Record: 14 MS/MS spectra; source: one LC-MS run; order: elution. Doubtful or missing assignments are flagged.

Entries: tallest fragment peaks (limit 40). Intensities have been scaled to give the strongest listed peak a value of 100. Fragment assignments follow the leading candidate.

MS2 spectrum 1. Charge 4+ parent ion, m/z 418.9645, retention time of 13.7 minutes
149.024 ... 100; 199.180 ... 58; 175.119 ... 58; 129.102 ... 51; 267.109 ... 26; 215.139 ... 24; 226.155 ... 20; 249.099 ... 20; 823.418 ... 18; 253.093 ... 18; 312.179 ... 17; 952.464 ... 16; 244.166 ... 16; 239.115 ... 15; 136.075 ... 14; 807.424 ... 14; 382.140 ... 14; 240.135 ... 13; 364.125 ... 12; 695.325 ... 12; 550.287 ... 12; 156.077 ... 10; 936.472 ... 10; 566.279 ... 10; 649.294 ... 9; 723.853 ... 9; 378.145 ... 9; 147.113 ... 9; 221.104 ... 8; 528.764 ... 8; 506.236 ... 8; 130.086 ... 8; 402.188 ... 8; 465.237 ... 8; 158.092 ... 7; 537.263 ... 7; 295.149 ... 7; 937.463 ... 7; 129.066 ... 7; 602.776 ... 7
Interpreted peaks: {"175.119": "y1+ +R", "312.179": "y2+ +H", "465.237": "y3+ +H(+15.99)", "566.279": "y4+ +T", "695.325": "y5+ +E", "823.418": "y6+ +K", "952.464": "y7+ +E", "602.776": "y9++ +DH", "402.188": "y9+++", "158.092": "y1-NH3+", "295.149": "y2-NH3+", "199.180": "a2+", "364.125": "int. EDH-H2O", "382.140": "int. EDH"}
Putative peptide: ILLEDHEKETH(+15.99)HR
Est. probability: 0.75
Other possibilities: something else (0.25)

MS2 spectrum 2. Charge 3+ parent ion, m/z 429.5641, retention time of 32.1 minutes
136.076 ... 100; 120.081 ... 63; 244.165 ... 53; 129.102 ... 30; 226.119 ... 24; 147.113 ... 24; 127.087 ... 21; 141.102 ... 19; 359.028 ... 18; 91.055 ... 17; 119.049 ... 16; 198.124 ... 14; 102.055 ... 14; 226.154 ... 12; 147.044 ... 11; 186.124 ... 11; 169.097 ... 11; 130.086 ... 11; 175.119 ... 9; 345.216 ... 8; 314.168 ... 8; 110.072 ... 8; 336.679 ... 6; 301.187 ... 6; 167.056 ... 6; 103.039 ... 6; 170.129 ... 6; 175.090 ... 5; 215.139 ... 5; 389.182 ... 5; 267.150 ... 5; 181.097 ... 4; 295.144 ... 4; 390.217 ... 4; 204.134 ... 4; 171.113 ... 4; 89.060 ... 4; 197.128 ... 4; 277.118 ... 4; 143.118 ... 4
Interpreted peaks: {"147.113": "y1+ +K", "244.165": "y2+ +P", "345.216": "y3+ +T", "129.102": "y1-H2O+", "130.086": "y1-NH3+", "226.154": "y2-H2O+", "389.182": "b3-NH3+", "197.128": "int. IT-H2O", "215.139": "int. IT", "267.150": "int. FF-CO", "277.118": "int. FE", "295.144": "int. FF", "390.217": "int. GK(+57.02)F", "102.055": "immonium E", "120.081": "immonium F", "136.076": "immonium Y"}
Putative peptide: YGK(+57.02)FFEITPK
Est. probability: 0.20
Other possibilities: (+57.02)-YGKFFEITPK (0.10); YGKFFE(+57.02)ITPK (0.05); something else (0.65)

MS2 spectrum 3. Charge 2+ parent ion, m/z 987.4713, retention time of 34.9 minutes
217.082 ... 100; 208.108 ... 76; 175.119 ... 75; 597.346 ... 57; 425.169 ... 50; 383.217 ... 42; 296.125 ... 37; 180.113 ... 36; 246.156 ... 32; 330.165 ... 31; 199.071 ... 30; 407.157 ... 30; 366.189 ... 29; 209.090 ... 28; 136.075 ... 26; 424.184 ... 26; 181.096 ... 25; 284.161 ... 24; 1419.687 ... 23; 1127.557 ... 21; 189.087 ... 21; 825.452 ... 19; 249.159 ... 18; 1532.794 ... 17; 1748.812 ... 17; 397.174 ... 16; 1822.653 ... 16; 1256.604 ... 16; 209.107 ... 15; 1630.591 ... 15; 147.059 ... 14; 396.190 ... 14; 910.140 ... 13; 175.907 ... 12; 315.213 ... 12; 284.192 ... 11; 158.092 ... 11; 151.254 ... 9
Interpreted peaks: {"175.119": "y1+ +R", "246.156": "y2+ +A", "383.217": "y3+ +H", "597.346": "y5+ +TI", "825.452": "y7+ +LD", "1127.557": "y9+ +C(+71.04)Q", "1256.604": "y10+ +E", "1419.687": "y11+ +Y", "1748.812": "y14+ +SEL", "158.092": "y1-NH3+", "366.189": "y3-NH3+", "208.108": "b2-H2O+", "209.090": "b2-NH3+", "296.125": "b3-NH3+", "424.184": "b4-H2O+", "425.169": "b4-NH3+", "189.087": "int. SE-CO", "199.071": "int. SE-H2O", "217.082": "int. SE", "330.165": "int. SEL", "136.075": "immonium Y"}
Putative peptide: QPSELYEC(+71.04)QLDTIHAR
Est. probability: 0.75
Other possibilities: something else (0.25)

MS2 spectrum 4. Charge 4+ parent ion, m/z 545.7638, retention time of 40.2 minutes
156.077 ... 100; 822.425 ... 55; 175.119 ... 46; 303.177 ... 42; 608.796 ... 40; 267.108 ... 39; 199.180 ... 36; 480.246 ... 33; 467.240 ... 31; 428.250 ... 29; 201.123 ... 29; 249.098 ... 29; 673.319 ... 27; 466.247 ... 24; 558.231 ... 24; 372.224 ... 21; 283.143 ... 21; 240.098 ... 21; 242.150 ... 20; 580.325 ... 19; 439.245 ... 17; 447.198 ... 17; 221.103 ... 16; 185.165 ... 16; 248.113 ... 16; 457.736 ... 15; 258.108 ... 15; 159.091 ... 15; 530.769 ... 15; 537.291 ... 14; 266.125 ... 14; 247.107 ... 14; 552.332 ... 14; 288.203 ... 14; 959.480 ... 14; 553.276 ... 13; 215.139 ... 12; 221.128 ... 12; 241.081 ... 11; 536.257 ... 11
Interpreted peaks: {"156.077": "y1+ +H", "447.198": "y3+ +YQ", "467.240": "b3+ +RFY", "580.325": "b4+ +L", "822.425": "b7+ +AGN", "959.480": "b8+ +H", "480.246": "b8++", "608.796": "b10++ +EQ", "673.319": "b11++ +E", "266.125": "y2-H2O+", "267.108": "y2-NH3+", "558.231": "y4-NH3+", "536.257": "b9-NH3++", "439.245": "a3+", "552.332": "a4+", "240.098": "int. EQ-H2O", "242.150": "int. LQ", "258.108": "int. EQ"}
Putative peptide: RFYLAGNHEQEFLQYQH
Est. probability: 0.99
Other possibilities: none found
Mods: none
Elemental formula: C100H138N28O28
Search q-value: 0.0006
Peptide ends: one end was not made by the enzyme

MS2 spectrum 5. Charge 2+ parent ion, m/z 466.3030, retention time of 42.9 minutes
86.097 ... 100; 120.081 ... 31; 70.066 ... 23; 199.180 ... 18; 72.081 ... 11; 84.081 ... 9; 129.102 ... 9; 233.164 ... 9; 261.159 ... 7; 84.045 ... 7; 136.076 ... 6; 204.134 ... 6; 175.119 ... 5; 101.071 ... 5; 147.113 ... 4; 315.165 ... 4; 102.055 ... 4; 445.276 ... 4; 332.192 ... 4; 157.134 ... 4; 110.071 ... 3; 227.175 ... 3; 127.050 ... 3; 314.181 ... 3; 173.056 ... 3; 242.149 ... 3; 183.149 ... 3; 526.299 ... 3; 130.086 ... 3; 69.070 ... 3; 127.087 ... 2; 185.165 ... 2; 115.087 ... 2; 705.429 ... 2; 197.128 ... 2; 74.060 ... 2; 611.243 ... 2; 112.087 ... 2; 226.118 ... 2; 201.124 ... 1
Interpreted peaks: {"147.113": "y1+ +K", "204.134": "y2+ +G", "332.192": "y3+ +Q", "445.276": "y4+ +I", "705.429": "y6+ +FI", "227.175": "b2+ +LI", "129.102": "y1-H2O+", "130.086": "y1-NH3+", "314.181": "y3-H2O+", "315.165": "y3-NH3+", "199.180": "a2+", "233.164": "int. IF-CO", "242.149": "int. IQ", "261.159": "int. IF", "84.045": "immonium Q-NH3", "84.081": "immonium K-NH3", "86.097": "immonium L/I", "101.071": "immonium Q", "120.081": "immonium F"}
Putative peptide: LIFIIQGK
Est. probability: 0.85
Other possibilities: something else (0.15)
Mods: none
Elemental formula: C46H78N10O10
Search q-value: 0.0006
Peptide ends: one end was not made by the enzyme

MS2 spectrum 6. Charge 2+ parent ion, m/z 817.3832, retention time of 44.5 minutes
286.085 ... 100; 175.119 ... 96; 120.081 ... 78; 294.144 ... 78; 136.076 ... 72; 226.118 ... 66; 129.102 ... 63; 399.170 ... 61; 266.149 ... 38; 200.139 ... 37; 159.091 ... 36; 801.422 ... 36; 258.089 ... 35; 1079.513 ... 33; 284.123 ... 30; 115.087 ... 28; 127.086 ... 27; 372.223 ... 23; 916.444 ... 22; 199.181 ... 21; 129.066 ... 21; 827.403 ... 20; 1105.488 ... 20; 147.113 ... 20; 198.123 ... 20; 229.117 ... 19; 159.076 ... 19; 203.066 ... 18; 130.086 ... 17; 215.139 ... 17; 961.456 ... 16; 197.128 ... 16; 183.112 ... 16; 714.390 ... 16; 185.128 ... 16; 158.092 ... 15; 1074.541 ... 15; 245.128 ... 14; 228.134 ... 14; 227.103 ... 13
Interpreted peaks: {"175.119": "y1+ +R", "961.456": "y7+", "1074.541": "y8+ +I", "203.066": "b2+ +DS", "158.092": "y1-NH3+", "284.123": "b3-H2O+"}
Putative peptide: DSVEEITE(+57.02)EQLER
Est. probability: 0.15
Other possibilities: DSVEEITEE(+57.02)QLER (0.15); DSVEEITEEQLE(+57.02)R (0.10); something else (0.60)

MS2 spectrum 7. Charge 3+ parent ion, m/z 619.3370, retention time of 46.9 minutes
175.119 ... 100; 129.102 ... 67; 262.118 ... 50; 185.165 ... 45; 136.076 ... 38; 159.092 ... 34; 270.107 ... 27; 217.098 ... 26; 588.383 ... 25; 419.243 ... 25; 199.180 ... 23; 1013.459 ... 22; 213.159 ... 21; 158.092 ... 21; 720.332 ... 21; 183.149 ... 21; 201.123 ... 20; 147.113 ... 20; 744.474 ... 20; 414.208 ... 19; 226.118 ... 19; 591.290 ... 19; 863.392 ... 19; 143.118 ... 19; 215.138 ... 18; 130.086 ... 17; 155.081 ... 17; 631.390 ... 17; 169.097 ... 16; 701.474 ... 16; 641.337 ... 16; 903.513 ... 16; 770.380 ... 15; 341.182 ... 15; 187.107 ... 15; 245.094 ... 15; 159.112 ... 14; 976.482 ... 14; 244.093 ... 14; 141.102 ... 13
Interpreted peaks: {"175.119": "y1+ +R", "631.390": "y5+", "744.474": "y6+ +I", "414.208": "b3+ +RQE", "641.337": "b5+ +IN", "770.380": "b6+ +E", "1013.459": "b8+ +EN", "158.092": "y1-NH3+"}
Putative peptide: RQEINEENVIVK(+43.01)VSR
Est. probability: 0.75
Other possibilities: something else (0.25)

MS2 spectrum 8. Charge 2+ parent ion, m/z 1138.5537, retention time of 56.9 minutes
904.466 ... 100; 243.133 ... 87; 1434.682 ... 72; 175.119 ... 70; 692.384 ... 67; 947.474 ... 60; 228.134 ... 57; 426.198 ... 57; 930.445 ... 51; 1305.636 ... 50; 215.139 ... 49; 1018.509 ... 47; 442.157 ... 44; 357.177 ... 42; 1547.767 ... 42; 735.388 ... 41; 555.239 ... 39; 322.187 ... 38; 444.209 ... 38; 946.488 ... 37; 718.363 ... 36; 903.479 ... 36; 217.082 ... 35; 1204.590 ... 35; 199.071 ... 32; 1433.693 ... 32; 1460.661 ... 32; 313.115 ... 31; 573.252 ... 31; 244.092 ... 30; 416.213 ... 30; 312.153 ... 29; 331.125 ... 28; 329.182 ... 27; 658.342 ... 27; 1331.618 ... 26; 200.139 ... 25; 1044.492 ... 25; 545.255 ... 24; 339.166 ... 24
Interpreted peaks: {"175.119": "y1+ +R", "322.187": "y2+ +F", "947.474": "y7+", "243.133": "b2+ +IE", "573.252": "b6+", "930.445": "y7-NH3+", "1044.492": "y8-NH3+", "1331.618": "y10-NH3+", "1460.661": "y11-NH3+", "312.153": "b3-H2O+", "555.239": "b6-H2O+", "215.139": "a2+", "545.255": "a6+", "228.134": "int. GGL", "244.092": "int. EGG", "331.125": "int. SEGG", "357.177": "int. EGGL"}
Putative peptide: IESEGGLIETWNP(+15.99)NNRQFR
Est. probability: 0.35
Other possibilities: something else (0.65)

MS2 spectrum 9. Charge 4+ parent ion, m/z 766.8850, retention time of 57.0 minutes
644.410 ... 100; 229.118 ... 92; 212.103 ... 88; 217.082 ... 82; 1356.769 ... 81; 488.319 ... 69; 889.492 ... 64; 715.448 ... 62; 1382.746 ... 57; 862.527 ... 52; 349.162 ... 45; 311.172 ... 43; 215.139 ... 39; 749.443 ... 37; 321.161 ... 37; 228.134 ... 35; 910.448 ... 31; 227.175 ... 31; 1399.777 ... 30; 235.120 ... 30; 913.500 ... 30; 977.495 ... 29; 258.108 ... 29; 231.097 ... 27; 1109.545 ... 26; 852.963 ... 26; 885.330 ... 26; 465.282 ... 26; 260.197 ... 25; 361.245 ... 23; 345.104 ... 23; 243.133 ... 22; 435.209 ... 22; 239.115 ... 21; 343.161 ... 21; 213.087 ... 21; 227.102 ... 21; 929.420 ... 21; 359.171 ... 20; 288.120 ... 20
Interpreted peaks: {"488.319": "y4+", "644.410": "y6+ +GV", "715.448": "y7+ +A", "1399.777": "y12+", "229.118": "b2+ +VE", "1382.746": "y12-NH3+", "228.134": "int. AGV", "258.108": "int. EAG", "288.120": "int. SEA", "349.162": "int. PNH"}
Putative peptide: VESEAGLTETWNPNHPELK(+57.02)C(+57.02)AGVSLIR
Est. probability: 0.30
Other possibilities: VESEAGLTETWNPNHPE(+57.02)LKC(+57.02)AGVSLIR (0.05); something else (0.65)

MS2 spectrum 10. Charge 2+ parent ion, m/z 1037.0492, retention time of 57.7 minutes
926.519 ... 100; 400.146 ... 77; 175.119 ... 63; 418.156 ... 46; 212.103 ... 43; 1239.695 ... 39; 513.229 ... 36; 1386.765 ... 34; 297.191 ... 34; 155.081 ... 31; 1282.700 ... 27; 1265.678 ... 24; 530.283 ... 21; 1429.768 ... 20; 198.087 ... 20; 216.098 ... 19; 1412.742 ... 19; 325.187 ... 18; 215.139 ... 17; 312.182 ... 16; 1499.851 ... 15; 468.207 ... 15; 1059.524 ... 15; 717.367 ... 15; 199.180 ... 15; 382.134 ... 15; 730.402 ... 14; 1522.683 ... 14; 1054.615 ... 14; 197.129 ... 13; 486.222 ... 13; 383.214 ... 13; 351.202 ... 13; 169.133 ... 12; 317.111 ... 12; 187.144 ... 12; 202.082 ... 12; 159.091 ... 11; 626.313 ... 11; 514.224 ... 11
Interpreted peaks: nothing assigned
Putative peptide: no peptide assigned

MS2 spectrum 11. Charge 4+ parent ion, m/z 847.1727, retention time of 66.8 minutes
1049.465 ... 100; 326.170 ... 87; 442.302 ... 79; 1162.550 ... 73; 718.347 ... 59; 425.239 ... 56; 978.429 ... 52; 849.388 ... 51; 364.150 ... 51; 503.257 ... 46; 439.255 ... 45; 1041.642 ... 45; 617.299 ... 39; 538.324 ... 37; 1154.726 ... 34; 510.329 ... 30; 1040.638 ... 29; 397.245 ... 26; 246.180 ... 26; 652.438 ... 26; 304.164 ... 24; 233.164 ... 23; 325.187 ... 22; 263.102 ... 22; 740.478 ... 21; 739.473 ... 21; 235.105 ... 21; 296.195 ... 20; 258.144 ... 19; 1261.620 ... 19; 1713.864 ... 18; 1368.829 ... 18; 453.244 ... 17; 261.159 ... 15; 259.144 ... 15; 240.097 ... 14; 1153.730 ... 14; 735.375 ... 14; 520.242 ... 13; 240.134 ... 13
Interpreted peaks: {"503.257": "y5+", "617.299": "y6+ +N", "718.347": "y7+ +T", "849.388": "y8+ +M", "978.429": "y9+ +E", "1049.465": "y10+ +A", "1162.550": "y11+ +I", "1261.620": "y12+ +V", "1713.864": "y16+", "304.164": "b3+ +FGV", "520.242": "b5+ +TD", "240.134": "int. GVT-H2O", "258.144": "int. GVT", "325.187": "int. INP", "364.150": "int. TDF", "453.244": "int. PVQQ"}
Putative peptide: FGVTDFINPK(+27.99)DH(+15.99)EKPVQQVIAEMTNGGVDR
Est. probability: 0.25
Other possibilities: FGVTDFINP(+15.99)K(+27.99)DHEKPVQQVIAEMTNGGVDR (0.10); something else (0.65)

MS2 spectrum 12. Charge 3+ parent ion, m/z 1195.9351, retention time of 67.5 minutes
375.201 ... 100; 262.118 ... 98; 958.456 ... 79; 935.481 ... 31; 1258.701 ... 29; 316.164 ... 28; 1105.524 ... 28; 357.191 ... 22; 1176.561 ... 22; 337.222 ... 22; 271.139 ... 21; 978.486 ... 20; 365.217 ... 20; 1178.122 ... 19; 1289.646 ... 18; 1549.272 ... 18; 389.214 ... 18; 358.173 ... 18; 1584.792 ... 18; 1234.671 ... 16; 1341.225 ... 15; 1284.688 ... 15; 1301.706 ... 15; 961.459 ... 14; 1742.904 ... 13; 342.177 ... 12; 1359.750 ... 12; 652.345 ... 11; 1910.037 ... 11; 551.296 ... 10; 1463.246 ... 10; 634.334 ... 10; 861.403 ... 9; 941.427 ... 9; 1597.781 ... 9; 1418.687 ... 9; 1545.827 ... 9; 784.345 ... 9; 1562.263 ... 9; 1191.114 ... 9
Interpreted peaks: nothing assigned
Putative peptide: not identified

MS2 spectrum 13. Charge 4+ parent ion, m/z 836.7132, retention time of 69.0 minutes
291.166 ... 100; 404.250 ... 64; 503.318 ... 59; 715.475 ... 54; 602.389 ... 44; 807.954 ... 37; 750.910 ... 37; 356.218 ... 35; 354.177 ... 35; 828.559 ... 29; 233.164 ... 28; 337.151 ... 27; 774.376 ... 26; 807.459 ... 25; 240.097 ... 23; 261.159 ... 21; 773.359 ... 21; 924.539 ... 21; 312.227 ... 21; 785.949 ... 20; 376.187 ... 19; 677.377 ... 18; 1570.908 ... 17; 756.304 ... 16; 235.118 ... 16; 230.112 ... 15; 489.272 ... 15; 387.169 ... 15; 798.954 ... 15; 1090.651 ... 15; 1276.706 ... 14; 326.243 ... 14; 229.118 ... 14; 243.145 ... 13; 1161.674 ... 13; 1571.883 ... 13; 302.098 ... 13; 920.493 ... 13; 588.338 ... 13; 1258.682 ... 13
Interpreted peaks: {"291.166": "y3+ +SGK", "404.250": "y4+ +L", "503.318": "y5+ +V", "602.389": "y6+ +V", "715.475": "y7+ +L", "828.559": "y8+ +I", "1090.651": "y10+ +DF", "1161.674": "y11+ +A", "1276.706": "y12+ +D", "356.218": "b3+ +LLE", "677.377": "b11++", "750.910": "b12++ +F", "807.459": "b13++ +L", "1258.682": "y12-H2O+", "798.954": "b13-NH3++", "230.112": "int. QT", "233.164": "int. IF-CO", "235.118": "int. PH", "261.159": "int. IF", "302.098": "int. DAD", "312.227": "int. LVV", "326.243": "int. ILV", "354.177": "int. PQQ", "376.187": "int. DFI", "489.272": "int. DFIL", "807.954": "b13++ isotope"}
Putative peptide: LLEYK(+43.01)SKPHTIFLPQQTDADFILVVLSGK
Est. probability: 0.25
Other possibilities: LLEYKSK(+43.01)PHTIFLPQQTDADFILVVLSGK (0.10); something else (0.65)

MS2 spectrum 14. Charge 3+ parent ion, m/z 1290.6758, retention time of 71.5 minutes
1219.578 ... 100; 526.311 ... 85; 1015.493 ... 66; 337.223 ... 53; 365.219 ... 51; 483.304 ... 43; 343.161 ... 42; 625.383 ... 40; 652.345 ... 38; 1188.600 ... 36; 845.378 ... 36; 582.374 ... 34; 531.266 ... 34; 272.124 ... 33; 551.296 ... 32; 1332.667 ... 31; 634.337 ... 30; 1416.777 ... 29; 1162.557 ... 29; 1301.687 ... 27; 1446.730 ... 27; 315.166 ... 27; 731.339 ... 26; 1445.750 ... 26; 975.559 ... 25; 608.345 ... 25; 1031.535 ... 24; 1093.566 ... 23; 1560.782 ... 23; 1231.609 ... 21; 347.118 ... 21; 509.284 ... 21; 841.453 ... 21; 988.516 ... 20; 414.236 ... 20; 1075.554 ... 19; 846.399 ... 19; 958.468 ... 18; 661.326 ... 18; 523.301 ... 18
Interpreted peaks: {"531.266": "y4+", "731.339": "y6+ +AE", "845.378": "y7+ +N", "958.468": "y8+ +I", "1015.493": "y9+ +G", "1162.557": "y10+ +F", "1219.578": "y11+ +G", "1332.667": "y12+ +L", "1445.750": "y13+ +L", "272.124": "int. GDV"}
Putative peptide: LSPGDVFVIPASHPVAVKASSN(+0.98)LHLLGFGINAENNQR
Est. probability: 0.80
Other possibilities: LSPGDVFVIPASHPVAVKASSNLHLLGFGINAENNQR selected as M+1 (0.10)

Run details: The peptides result from digestion with trypsin. MS/MS fragmentation: HCD.